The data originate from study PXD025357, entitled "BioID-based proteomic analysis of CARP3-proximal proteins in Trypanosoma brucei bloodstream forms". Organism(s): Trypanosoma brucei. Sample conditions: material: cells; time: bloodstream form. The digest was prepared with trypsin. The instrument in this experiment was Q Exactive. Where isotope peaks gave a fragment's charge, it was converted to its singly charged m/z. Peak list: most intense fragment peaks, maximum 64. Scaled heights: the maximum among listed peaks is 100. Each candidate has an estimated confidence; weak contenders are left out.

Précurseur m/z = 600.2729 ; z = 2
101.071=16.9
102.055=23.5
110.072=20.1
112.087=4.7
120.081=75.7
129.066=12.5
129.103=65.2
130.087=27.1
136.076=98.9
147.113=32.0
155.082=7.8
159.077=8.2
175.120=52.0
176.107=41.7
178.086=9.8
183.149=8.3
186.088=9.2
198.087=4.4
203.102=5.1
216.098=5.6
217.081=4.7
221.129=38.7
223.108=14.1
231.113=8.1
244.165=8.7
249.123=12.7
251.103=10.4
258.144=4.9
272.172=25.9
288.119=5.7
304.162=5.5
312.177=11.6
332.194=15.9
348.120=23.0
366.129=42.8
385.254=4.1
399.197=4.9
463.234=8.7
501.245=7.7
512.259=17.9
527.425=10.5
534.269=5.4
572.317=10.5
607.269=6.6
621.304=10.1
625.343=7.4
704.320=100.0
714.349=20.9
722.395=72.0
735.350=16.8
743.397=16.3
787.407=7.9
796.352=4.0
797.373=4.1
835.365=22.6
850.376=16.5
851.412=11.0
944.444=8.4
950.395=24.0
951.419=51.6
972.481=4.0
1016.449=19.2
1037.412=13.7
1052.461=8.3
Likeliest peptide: FTTDNSAMGQK
Confidence in the match: 0.99
Runners-up: none
Modifications: none
Theoretical neutral mass: 1198.5288 Da
Share of listed intensity explained: 32%
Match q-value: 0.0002
Precursor neutral mass: 1198.531 Da
Stretches of unproven order: G9-Q10
Marked peaks: 147.113 y1; 332.194 y3; 463.234 y4; 534.269 y5; 621.304 y6; 735.350 y7; 850.376 y8; 951.419 y9; 1052.461 y10; 249.123 b2; 129.103 y1-H2O; 130.087 y1-NH3; 258.144 y2-NH3; 231.113 b2-H2O; 221.129 a2; 101.071 immonium Q; 120.081 immonium F